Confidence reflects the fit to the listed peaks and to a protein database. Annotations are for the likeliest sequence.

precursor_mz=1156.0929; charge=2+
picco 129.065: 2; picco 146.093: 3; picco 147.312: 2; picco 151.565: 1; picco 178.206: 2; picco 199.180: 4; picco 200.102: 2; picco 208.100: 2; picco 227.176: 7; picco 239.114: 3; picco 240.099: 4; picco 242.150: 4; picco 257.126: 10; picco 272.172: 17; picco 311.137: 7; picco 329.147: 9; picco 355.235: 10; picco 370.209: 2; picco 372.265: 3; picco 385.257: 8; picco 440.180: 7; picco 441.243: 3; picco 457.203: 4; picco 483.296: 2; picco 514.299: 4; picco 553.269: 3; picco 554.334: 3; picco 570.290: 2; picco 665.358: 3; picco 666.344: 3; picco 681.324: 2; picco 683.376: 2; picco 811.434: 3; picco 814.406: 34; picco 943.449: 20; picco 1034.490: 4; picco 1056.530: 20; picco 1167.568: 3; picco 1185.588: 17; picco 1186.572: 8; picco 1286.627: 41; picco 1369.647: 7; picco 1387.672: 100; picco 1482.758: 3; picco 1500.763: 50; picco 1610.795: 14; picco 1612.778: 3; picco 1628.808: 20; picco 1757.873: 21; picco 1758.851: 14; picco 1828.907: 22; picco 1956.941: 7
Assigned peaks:
| m/z | ion |
|---|---|
| 272.172 | y2 |
| 385.257 | y3 |
| 514.299 | y4 |
| 814.406 | y7 |
| 943.449 | y8 |
| 1056.530 | y9 |
| 1185.588 | y10 |
| 1286.627 | y11 |
| 1387.672 | y12 |
| 1500.763 | y13 |
| 1628.808 | y14 |
| 1757.873 | y15 |
| 1828.907 | y16 |
| 1956.941 | y17 |
| 227.176 | b2 |
| 355.235 | b3 |
| 483.296 | b4 |
| 554.334 | b5 |
| 683.376 | b6 |
| 811.434 | b7 |
| 1167.568 | y10-H2O |
| 1369.647 | y12-H2O |
| 1482.758 | y13-H2O |
| 1610.795 | y14-H2O |
| 1034.490 | y18-NH3++ |
| 665.358 | b6-H2O |
| 666.344 | b6-NH3 |
| 199.180 | a2 |
| 200.102 | int QA |
| 242.150 | int LQ |
| 257.126 | int QQ |
| 311.137 | int QAE-H2O |
| 329.147 | int QAE |
| 370.209 | int LQQ |
| 457.203 | int QQAE |
Peptide call: LLQQAEQLTTEIEGNEELPR
Reliability: almost certain, 99%
Formula: C98H163N27O37; Backbone bonds with an ion: 15 of 19; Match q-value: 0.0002; Precursor neutral mass: 2310.171 Da; Order not shown by the fragments: G14-E16, P19-R20

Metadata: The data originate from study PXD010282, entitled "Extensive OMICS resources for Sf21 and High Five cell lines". The study's record names Spodoptera frugiperda and Trichoplusia ni. Recorded for this sample: strain: High Five; material: cells; extract: tryptic peptides, high pH reversed-phase prefractionated; method: MaxQuant Andromeda peak list, HCD FTMS. Peptides were produced with trypsin as the protease. These are deconvoluted peaks, so an ion of higher charge, the precursor included, can appear at its 1+ m/z.